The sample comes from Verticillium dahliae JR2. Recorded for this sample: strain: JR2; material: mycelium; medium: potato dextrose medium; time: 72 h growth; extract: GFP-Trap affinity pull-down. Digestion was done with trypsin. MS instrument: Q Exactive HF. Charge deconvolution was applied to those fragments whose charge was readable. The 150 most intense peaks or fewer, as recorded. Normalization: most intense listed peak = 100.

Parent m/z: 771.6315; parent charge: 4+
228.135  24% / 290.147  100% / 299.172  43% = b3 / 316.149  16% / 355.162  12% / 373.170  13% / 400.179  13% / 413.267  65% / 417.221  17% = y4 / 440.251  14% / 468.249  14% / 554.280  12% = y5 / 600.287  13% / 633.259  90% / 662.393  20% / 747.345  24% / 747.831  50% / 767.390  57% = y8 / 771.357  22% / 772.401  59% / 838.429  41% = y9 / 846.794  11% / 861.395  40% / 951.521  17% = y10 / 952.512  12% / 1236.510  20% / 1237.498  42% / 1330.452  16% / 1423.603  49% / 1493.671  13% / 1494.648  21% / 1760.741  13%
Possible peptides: {"AQVLNQEQKPFDGLFAC[+57.0215]GELAGGVHGANR": 0.60, "something unlisted": 0.40}